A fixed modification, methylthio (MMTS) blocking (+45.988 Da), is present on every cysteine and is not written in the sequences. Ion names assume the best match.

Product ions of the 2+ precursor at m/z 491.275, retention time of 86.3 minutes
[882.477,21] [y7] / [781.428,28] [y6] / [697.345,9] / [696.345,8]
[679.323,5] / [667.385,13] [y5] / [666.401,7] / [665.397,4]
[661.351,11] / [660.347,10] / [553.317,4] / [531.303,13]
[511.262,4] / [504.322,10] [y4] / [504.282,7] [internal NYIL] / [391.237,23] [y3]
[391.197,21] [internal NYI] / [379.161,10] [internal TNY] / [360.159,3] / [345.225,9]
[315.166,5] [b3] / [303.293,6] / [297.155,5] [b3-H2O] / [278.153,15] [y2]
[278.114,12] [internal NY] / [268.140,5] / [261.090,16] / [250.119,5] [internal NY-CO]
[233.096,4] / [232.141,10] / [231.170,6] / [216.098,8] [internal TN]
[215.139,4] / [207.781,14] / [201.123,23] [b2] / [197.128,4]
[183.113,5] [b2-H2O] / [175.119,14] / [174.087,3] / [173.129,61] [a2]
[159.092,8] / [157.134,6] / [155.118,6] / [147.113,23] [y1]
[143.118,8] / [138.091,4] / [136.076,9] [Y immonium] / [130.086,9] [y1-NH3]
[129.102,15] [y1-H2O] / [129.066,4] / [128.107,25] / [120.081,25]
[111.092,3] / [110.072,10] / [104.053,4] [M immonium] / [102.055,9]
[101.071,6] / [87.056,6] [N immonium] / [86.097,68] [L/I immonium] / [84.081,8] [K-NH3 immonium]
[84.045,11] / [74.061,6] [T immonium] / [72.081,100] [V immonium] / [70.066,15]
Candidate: VTNYILMK
Estimated confidence: near certain
Alternative assignments: -
Modified residues: none; Formula: C45H76N10O12S; Calculated monoisotopic mass: 980.5365 Da; Matched intensity: 62%; Bond coverage: 7 of 7; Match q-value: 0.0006; Neutral mass: 980.535 Da; Order taken from the database: none
Another precursor seems to contribute: QRPEQGLEWIGR (3+, m/z 490.26): 175.12 -> y1, 232.14 -> y2, 345.23 -> y3, 511.26 -> b4, 531.30 -> y4, 660.35 -> y5, 696.35 -> b6

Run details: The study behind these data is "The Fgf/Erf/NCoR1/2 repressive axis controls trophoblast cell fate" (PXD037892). The sample was prepared from Mus musculus. Sample conditions: strain: TSGFP trophoblast stem cell line; material: trophoblast stem cells; genotype: Tbl1x-3xFlag overexpression; treatment: PD0325901; dose: 3 µM; extract: anti-FLAG co-immunoprecipitation of nuclear extract, on-bead digest; method: Q Exactive HF. The protein sample was treated with trypsin for digestion. Method used for fragmentation: HCD.